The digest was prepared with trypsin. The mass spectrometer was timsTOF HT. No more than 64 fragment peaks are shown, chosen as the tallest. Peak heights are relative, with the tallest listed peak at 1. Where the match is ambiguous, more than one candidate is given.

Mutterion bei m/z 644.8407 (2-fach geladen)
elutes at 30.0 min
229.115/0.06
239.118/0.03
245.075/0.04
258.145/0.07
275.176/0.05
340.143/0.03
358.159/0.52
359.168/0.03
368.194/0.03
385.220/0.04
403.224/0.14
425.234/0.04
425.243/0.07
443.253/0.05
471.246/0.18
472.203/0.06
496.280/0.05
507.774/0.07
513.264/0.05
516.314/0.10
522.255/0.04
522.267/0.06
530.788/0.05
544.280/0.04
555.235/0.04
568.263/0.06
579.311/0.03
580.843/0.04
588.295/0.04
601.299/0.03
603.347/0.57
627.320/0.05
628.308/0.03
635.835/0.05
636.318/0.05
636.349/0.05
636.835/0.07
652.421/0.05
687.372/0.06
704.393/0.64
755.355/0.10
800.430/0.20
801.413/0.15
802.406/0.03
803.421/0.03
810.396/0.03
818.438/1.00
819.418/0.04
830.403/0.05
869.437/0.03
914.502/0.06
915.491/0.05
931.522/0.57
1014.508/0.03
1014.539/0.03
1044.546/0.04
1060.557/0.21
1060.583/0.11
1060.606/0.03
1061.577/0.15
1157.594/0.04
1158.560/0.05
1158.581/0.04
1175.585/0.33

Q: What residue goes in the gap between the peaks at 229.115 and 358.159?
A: Difference 129.044, in line with glutamate (E) (residue mass 129.043).

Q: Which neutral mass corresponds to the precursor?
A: 1287.667 Da, found by subtracting 1.00728 from the m/z and multiplying the difference by 2.

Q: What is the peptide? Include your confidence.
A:
* IDELNTSLQQK 0.99

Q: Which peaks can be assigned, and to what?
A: y7 = 818.44, y6 = 704.39, y5 = 603.35, y8 = 931.52, b3 = 358.16, y10 = 1175.59, y9 = 1060.56, y7-H2O = 800.43, b4 = 471.25, y7-NH3 = 801.41, y3 = 403.22, b7-H2O = 755.36, y4 = 516.31, y2-NH3 = 258.15, y6-NH3 = 687.37, b2 = 229.12, b5-NH3 = 568.26, y9-NH3++ = 522.27, y8-NH3 = 914.50, internal DELN = 472.20, a4 = 443.25, y9++ = 530.79, precursor-H2O++ = 635.84, precursor-NH3++ = 636.32, y10-NH3 = 1158.56, y2 = 275.18, y3-H2O = 385.22, y10-H2O = 1157.59, internal DE = 245.08, y10++ = 588.30, b8-NH3 = 869.44, b9 = 1014.51